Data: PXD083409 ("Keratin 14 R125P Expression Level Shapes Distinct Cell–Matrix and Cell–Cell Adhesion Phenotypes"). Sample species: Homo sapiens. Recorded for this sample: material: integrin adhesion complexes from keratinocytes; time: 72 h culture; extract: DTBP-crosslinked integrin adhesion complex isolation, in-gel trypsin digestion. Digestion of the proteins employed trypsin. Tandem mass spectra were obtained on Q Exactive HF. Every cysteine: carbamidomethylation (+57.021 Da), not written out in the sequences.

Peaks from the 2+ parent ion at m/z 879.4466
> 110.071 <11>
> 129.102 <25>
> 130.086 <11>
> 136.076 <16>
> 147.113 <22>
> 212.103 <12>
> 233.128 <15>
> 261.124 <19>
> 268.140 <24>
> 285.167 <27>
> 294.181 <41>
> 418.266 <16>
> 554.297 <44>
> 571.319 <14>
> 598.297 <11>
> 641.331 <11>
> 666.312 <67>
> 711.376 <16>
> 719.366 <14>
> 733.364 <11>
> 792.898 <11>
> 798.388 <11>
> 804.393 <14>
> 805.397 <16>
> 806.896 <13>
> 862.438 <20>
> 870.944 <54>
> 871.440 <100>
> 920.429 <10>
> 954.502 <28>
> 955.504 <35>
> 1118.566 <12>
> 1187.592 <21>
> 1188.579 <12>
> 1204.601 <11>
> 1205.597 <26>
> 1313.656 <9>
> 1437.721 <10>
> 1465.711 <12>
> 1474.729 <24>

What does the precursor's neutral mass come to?
1756.879 Da, the result of (m/z minus 1.00728) times 2.

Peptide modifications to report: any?
No, nothing to report.

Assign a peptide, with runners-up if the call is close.
#1 QRPSEIKDYSPYFK (0.99)

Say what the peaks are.
y1 (147.113) | y2 (294.181) | y4 (554.297) | y5 (641.331) | y6 (804.393) | b2 (285.167) | b5 (598.297) | b6 (711.376) | b8 (954.502) | b10 (1204.601) | y1-H2O (129.102) | y1-NH3 (130.086) | b2-NH3 (268.140) | int. PY-CO (233.128) | int. PY (261.124) | immonium Y (136.076)

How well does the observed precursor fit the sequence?
We calculate m/z 879.4465, so the error is +0.1 ppm.

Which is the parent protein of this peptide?
Keratin, type I cytoskeletal 16 (KRT16, P08779), residues 156 to 169.

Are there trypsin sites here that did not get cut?
1, located after K7.